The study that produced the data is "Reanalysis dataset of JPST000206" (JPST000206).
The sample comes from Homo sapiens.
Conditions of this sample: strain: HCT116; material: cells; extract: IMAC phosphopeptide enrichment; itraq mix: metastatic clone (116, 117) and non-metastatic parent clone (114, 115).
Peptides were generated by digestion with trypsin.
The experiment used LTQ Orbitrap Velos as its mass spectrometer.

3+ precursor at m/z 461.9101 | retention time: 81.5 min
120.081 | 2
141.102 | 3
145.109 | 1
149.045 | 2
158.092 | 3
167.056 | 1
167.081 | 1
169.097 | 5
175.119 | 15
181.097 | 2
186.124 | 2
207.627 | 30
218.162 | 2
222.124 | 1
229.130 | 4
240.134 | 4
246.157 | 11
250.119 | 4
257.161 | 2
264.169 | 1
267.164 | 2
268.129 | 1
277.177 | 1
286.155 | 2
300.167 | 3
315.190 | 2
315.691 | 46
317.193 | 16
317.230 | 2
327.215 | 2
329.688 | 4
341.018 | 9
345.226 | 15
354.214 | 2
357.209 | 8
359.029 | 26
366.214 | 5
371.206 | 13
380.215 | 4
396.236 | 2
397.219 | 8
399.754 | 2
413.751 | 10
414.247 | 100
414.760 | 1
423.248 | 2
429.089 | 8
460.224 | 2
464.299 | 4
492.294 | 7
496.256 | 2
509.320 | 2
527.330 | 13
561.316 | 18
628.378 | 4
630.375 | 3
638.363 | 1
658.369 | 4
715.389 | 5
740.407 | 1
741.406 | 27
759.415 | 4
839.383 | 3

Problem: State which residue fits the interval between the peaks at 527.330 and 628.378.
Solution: Spacing 101.048 -> threonine (T), residue mass 101.048.

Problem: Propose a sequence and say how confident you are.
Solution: (+144.10)-TVFS(+79.97)PTLPAAR
Probability: 99%

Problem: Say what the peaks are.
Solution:
  120.081 imm F
  141.102 int PA-CO
  145.109 cleaved tag
  158.092 y1-NH3
  169.097 int PA
  175.119 y1
  207.627 y4²⁺
  218.162 a1
  229.130 y2-NH3
  240.134 int PAA
  246.157 b1
  264.169 y5²⁺
  300.167 y3-NH3
  317.193 y3
  317.230 a2
  327.215 b2-H2O
  345.226 b2
  354.214 y7-H2O²⁺
  396.236 y4-H2O
  397.219 y4-NH3
  414.247 y4
  464.299 a3
  492.294 b3
  527.330 y5
  561.316 b4-H3PO4
  628.378 y6
  658.369 b5-H3PO4
  759.415 b6-H3PO4
  839.383 b6-H2O